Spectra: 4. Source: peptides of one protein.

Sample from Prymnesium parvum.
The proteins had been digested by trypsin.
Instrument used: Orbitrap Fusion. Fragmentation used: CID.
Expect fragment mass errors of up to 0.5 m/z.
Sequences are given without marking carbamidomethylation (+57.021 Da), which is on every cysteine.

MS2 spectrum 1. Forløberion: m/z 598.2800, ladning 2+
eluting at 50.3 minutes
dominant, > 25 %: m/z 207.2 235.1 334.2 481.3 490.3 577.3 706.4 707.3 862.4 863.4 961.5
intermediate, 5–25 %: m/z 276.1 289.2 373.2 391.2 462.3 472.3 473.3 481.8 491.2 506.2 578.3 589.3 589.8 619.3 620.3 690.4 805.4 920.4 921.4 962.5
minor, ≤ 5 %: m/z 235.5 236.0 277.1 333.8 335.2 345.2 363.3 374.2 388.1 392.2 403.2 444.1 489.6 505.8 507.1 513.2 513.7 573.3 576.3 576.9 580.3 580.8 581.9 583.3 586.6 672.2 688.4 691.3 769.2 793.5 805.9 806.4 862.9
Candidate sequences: {"SFVGVEADDTR": "almost certain, 99%"}
Annotation: 207.2 = a2, 235.1 = b2, 276.1 = y2, 289.2 = y5^2, 334.2 = b3, 363.3 = a4, 373.2 = b4-H2O or y3-H2O, 391.2 = y3 or b4, 462.3 = a5, 472.3 = b5-H2O, 473.3 = b5-H2O M+1, 481.3 = y9^2, 490.3 = b5, 491.2 = b5 M+1, 506.2 = y4, 507.1 = y4 M+1, 577.3 = y5, 578.3 = y5 M+1, 589.3 = precursor-H2O^2, 619.3 = b6, 620.3 = b6 M+1, 688.4 = y6-H2O, 690.4 = b7, 691.3 = b7 M+1, 706.4 = y6, 707.3 = y6 M+1, 805.4 = y7 or b8, 862.4 = y8, 920.4 = b9, 921.4 = b9 M+1, 961.5 = y9, 962.5 = y9 M+1

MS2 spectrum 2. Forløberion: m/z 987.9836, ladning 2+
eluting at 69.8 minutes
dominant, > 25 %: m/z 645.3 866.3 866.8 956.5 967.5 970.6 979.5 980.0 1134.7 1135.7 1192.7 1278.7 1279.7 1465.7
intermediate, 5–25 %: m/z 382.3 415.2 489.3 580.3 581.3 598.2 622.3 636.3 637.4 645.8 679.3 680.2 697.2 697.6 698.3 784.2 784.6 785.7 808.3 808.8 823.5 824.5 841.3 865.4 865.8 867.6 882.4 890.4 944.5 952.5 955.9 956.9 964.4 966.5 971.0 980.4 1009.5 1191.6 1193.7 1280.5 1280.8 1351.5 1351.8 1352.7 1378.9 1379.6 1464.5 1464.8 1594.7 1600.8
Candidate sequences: {"MIHESVSGPATGTAFLSNR": "almost certain, 99%"}
Annotation: 382.3 = b3, 489.3 = y4, 580.3 = b5-H2O, 598.2 = b5, 636.3 = y5, 679.3 = b6-H2O, 680.2 = b6-H2O M+1, 697.2 = b6, 784.2 = b7, 808.3 = y7, 823.5 = b8-H2O, 841.3 = b8, 865.4 = y8, 866.3 = y17^2, 966.5 = y9, 980.0 = precursor-NH3^2, 1009.5 = b10, 1134.7 = y11, 1191.6 = y12, 1278.7 = y13, 1464.8 = y15

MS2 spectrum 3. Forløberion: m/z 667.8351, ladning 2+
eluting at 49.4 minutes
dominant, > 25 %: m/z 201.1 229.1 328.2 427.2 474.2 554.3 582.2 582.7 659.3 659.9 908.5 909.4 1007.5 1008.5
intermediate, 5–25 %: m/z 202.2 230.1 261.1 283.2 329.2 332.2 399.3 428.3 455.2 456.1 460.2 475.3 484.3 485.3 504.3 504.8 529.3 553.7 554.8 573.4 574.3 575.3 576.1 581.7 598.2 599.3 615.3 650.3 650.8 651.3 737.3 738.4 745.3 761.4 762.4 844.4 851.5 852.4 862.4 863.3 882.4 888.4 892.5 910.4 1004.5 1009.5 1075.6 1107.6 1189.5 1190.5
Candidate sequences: {"DIVVGNYNQANK": "almost certain, 99%"}
Annotation: 201.1 = a2, 229.1 = b2, 261.1 = y2, 328.2 = b3, 332.2 = y3, 399.3 = a4, 427.2 = b4, 456.1 = a5, 460.2 = y4, 484.3 = b5, 504.3 = y9^2, 554.3 = y10^2, 574.3 = y5, 598.2 = b6, 737.3 = y6, 761.4 = b7, 851.5 = y7, 908.5 = y8, 1007.5 = y9

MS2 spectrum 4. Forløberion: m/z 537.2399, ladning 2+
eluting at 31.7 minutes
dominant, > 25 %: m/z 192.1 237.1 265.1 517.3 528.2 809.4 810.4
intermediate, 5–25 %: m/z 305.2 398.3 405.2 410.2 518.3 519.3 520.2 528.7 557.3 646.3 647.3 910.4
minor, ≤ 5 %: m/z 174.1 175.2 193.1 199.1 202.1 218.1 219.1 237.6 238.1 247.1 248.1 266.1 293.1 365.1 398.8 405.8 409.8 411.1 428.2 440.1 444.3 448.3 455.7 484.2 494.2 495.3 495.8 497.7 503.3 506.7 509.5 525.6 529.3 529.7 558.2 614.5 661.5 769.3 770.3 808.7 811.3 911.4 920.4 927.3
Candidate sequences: {"YTYEPDTGK": "almost certain, 99%"}
Annotation: 237.1 = a2, 247.1 = b2-H2O, 265.1 = b2, 305.2 = y3, 405.2 = y7^2, 410.2 = b3-H2O, 428.2 = b3, 517.3 = y5, 518.3 = y5 M+1, 528.2 = precursor-H2O^2, 557.3 = b4, 558.2 = b4 M+1, 646.3 = y6, 647.3 = y6 M+1, 769.3 = b6, 770.3 = b6 M+1, 809.4 = y7, 810.4 = y7 M+1, 910.4 = y8, 911.4 = y8 M+1

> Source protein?
PSI domain-containing protein (AB1Y20_002843, A0AB34JA34).